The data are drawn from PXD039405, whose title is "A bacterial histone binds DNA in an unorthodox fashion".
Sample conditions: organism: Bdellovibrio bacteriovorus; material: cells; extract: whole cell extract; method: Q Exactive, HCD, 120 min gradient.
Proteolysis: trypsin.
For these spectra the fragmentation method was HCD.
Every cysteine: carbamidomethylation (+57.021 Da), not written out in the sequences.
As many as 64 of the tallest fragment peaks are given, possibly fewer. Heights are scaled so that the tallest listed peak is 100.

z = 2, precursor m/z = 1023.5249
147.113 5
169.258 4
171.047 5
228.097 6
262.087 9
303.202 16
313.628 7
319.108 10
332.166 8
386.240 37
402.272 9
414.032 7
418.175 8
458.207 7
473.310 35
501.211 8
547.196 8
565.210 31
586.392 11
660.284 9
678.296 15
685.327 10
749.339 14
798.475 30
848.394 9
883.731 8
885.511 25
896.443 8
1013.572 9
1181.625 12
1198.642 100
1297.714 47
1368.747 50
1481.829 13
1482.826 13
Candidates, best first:
1) TCGVM(ox)IAVGQQSPDIAVGVK	almost certain
Mass error: +3.3 ppm
Share of listed intensity explained: 84%
Cleavages seen: 15 of 19
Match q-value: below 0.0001
Protein: S-adenosylmethionine synthase (metK, Q6MPK2)
Observed mass: 2045.035 Da
Residues whose order the peaks leave open: T1-C2, G9-Q10, P13-D14, G18-V19
Fragment matches: {"y12": 1198.642, "y14": 1368.747, "y13": 1297.714, "y5": 473.310, "b5": 565.210, "y8": 798.475, "y9": 885.511, "y3": 303.202, "b6": 678.296, "b7": 749.339, "y15 M+1": 1482.826, "y15": 1481.829, "y12-NH3": 1181.625, "y6": 586.392, "b3": 319.108, "y4": 402.272, "b8": 848.394, "y10": 1013.572, "b2": 262.087, "b6-H2O": 660.284, "int(M(ox)IA)": 332.166, "b4": 418.175, "b5-H2O": 547.196, "b5-CH4SO": 501.211, "y1": 147.113}